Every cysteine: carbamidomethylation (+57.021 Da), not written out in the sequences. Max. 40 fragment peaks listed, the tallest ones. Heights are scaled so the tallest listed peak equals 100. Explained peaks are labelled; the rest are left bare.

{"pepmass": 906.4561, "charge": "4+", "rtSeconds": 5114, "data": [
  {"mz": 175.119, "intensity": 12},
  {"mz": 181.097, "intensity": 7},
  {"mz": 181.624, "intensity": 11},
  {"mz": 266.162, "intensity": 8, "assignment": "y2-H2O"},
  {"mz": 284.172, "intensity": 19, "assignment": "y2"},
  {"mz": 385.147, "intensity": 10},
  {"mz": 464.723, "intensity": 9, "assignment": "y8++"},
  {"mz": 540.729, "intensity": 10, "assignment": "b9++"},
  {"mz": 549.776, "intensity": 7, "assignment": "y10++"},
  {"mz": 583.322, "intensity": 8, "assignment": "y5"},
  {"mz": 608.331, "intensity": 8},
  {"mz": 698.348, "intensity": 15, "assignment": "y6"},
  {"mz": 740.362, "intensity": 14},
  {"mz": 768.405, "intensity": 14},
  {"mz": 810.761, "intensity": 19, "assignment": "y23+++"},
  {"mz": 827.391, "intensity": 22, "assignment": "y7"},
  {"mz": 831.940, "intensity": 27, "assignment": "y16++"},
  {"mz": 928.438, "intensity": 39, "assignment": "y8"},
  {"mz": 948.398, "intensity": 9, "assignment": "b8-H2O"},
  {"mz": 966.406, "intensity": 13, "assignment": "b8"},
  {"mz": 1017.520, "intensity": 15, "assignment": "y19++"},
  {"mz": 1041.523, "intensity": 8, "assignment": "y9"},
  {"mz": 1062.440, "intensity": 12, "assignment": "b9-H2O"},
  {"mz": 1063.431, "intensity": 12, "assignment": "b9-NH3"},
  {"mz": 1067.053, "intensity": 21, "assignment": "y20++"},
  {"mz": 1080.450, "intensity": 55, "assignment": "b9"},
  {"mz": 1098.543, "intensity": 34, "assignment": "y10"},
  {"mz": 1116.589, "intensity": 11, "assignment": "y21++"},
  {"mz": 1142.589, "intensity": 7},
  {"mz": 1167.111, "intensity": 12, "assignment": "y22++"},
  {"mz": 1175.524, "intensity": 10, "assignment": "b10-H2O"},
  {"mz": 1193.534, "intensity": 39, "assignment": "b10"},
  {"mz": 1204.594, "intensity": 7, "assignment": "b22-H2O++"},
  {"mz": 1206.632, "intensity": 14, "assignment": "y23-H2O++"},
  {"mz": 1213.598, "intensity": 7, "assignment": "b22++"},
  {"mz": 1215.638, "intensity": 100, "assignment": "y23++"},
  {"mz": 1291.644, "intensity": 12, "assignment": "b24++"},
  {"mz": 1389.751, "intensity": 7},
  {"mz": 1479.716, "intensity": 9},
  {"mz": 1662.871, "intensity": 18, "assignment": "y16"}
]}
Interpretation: EDSKLDYDNIPTVVFSHPPIGTVGLTEDEAVHK (confidence 99%)
Modified residues: none | Molecular formula: C161H248N40O55 | Calculated mass: 3621.7839 Da | From protein: Glutathione reductase (Gsr, A0A3L7IJ87)

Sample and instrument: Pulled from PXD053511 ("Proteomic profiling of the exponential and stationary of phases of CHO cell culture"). The sample analysed here came from Cricetulus griseus. The sample: strain: CHO-K1GS (non-antibody producing); material: cell pellet; medium: CD FortiCHO with 4 mM L-glutamine; treatment: cycloheximide before harvest; dose: 100 µg/ml for 5 min; time: 96 h (exponential phase). Digestion: trypsin. Data were collected with HCD fragmentation on Orbitrap Eclipse.